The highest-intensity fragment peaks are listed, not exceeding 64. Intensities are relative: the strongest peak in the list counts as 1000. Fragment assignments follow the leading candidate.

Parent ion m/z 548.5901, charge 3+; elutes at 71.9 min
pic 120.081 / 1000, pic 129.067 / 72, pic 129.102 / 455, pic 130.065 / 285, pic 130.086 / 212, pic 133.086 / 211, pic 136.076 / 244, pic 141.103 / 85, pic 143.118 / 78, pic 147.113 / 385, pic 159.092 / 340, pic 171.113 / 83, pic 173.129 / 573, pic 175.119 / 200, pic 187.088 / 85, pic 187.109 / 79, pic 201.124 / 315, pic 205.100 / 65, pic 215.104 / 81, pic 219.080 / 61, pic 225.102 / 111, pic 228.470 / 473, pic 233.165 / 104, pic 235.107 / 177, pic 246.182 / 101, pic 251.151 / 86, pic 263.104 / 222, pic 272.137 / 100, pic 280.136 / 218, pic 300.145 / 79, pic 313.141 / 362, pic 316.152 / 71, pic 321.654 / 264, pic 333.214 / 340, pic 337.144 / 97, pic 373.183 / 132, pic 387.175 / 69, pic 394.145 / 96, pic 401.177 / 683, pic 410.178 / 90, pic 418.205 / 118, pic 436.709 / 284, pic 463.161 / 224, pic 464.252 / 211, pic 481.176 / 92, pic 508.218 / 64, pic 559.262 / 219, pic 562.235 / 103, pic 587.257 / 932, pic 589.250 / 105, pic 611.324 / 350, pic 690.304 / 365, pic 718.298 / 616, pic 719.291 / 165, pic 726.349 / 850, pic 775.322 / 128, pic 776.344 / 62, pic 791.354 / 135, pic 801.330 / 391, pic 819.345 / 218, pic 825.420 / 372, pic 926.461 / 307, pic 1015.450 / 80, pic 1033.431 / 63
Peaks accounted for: {"147.113": "y(1)+", "246.182": "y(2)+", "333.214": "y(3)+", "464.252": "y(4)+", "611.324": "y(5)+", "726.349": "y(6)+", "825.420": "y(7)+", "926.461": "y(8)+", "272.137": "b(2)+", "401.177": "b(3)+", "587.257": "b(4)+", "718.298": "b(5)+", "819.345": "b(6)+", "410.178": "b(6)++", "1033.431": "b(8)+", "129.102": "y(1)-H2O+", "130.086": "y(1)-NH3+", "801.330": "b(6)-H2O+", "508.218": "b(8)-H2O++", "373.183": "a(3)+", "559.262": "a(4)+", "690.304": "a(5)+", "791.354": "a(6)+", "173.129": "int. TV-CO", "187.109": "int. SV", "201.124": "int. TV", "215.104": "int. VD", "219.080": "int. MS", "235.107": "int. DF-CO", "263.104": "int. DF", "316.152": "int. TVD", "394.145": "int. DFM", "481.176": "int. DFMS", "120.081": "imm(F)", "159.092": "imm(W)"}
Top candidate: RDEWMTVDFMSVK
Probability: 99%
Modified residues: none | Elemental formula: C72H110N18O22S2 | Mass error: +0.1 ppm | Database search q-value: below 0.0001 | Protein: CWF19-like protein 2 (CWF19L2, Q2TBE0) | Observed mass: 1642.748 Da | Residues the ladder does not order: R1-D2

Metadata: Material from Homo sapiens was analysed. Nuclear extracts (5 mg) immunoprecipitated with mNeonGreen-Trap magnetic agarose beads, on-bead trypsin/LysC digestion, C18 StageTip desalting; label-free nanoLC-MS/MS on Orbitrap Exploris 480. The sample: strain: HEK-293T; material: nuclear extract; extract: mNeonGreen-Trap immunoprecipitation. Protein digestion was performed with trypsin. Run on Orbitrap Exploris 480, fragmented with HCD.